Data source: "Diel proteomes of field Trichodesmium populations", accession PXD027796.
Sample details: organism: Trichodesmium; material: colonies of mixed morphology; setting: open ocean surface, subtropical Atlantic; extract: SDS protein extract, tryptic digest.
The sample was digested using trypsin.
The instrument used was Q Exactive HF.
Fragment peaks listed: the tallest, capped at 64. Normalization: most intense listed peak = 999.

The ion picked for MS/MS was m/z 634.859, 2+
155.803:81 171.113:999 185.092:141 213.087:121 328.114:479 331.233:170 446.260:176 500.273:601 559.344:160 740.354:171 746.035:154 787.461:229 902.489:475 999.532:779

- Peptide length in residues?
  The peptide has 12 residues.

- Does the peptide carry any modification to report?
  No reportable modification.

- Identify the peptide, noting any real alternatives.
  GIVPDDILDALK (99%)

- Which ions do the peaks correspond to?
  171.113 [b2] | 999.532 [y9] | 500.273 [y9(2+)] | 328.114 [int PDD] | 902.489 [y8] | 787.461 [y7] | 446.260 [y4] | 331.233 [y3] | 559.344 [y5] | 185.092 [int PD-CO] | 213.087 [int PD]

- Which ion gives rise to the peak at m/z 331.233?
  The ion y3 gives the peak at m/z 331.233; it corresponds to the last 3 residues (ALK), charge 1+.

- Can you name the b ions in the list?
  b2.